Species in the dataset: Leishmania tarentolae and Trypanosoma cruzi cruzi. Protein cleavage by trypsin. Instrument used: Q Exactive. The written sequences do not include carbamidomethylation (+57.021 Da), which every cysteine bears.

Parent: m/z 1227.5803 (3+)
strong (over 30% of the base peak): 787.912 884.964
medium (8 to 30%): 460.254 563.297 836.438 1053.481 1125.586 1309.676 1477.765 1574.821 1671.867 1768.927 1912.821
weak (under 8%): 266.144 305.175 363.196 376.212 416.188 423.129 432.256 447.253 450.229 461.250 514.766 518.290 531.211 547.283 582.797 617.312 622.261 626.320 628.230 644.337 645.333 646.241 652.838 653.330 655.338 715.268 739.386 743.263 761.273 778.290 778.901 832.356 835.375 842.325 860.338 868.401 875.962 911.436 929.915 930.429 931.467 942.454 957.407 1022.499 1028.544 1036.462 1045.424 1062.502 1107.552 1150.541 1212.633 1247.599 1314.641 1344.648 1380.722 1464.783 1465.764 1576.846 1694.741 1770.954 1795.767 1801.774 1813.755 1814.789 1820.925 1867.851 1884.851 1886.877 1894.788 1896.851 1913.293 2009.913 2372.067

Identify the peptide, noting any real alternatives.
{"FAKCDFVGQPGFNDDDVPPPPAPSPPPSAASAAASAK": "99%"}

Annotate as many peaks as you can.
* 376.212 = y4
* 447.253 = y5
* 460.254 = internal-PPPPA
* 514.766 = y12^2
* 518.290 = y6
* 563.297 = y13^2
* 622.261 = b5
* 655.338 = y15^2
* 739.386 = y17^2
* 778.901 = y18-H2O^2
* 787.912 = y18^2
* 836.438 = y19^2
* 868.401 = b7
* 875.962 = y20-H2O^2
* 884.964 = y20^2
* 931.467 = y11
* 1028.544 = y12
* 1036.462 = b9-NH3
* 1053.481 = b9
* 1125.586 = y13
* 1150.541 = b10
* 1212.633 = y14
* 1309.676 = y15
* 1314.641 = y28^2
* 1380.722 = y16
* 1477.765 = y17
* 1574.821 = y18
* 1671.867 = y19
* 1768.927 = y20
* 1795.767 = b16-H2O
* 1813.755 = b16
* 1894.788 = b17-H2O
* 1912.821 = b17
* 2372.067 = b22

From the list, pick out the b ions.
b5, b7, b9, b10, b16, b17 and b22.

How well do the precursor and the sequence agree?
We calculate m/z 1227.5824, so the error is -1.7 ppm.

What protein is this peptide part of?
Dihydrolipoamide acetyltransferase (ECC02_009508, A0A7J6XTZ5, Trypanosoma cruzi), residues 174 to 210; it is shared, with other genes numbering 1.

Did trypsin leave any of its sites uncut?
1, after K3.